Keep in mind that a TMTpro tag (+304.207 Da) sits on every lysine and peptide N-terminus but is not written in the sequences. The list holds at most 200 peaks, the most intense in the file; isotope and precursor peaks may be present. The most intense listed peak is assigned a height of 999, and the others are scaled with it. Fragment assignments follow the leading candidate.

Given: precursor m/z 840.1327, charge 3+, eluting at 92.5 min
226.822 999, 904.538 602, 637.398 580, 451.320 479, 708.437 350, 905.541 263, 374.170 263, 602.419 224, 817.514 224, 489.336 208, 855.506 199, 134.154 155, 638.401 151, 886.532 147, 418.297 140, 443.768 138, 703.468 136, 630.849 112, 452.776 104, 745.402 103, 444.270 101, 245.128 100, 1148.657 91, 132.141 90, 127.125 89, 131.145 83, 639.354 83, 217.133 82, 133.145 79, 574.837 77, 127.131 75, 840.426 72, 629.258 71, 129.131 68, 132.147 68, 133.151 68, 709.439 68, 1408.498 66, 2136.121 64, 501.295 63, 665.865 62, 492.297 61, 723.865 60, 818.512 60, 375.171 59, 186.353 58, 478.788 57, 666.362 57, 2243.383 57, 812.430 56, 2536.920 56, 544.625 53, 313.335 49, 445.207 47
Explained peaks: y_1 = 451.32, y_2 = 637.40, y_3 = 708.44, y_4 = 855.51, b_1 = 418.30, b_2 = 489.34, b_3 = 602.42, b_4 = 703.47, b_5 = 817.51, b_6 = 904.54, b_8 = 1148.66, b_6-H2O = 886.53, internal PF-CO = 217.13, internal PF = 245.13, internal PFE = 374.17, internal PFEA = 445.21, reporter = 127.13, reporter = 127.13, reporter = 129.13, reporter = 131.15, reporter = 132.14, reporter = 132.15, reporter = 133.15, reporter = 133.15, reporter = 134.15, internal PFE isotope = 375.17, y_2 isotope = 638.40, y_3 isotope = 709.44, b_5 isotope = 818.51, b_6 isotope = 905.54
ID: LALTNSPFEASDLFAWK 99%
Modified residues: only the fixed ones | Monoisotopic mass: 2517.3765 Da | Matched intensity: 66% | Cleavages seen: 11 of 16 | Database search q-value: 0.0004 | Protein match: Putative cyclic beta-1,2-glucan modification protein (Bd1673, Q6MMF9) | Protein's organism: Bdellovibrio bacteriovorus | Measured neutral mass: 2517.376 Da | Stretches of unproven order: P7-F8, E9-L13

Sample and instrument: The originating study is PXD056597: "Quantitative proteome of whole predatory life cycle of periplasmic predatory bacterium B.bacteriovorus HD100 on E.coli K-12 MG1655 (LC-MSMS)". Origin (species): Bdellovibrio bacteriovorus HD100. Conditions of this sample: strain: HD100 and K-12 MG1655; material: cell pellet; genotype: wild type; medium: Ca/HEPES buffer. The digest was prepared with trypsin. The measurements were made on Orbitrap Fusion Lumos.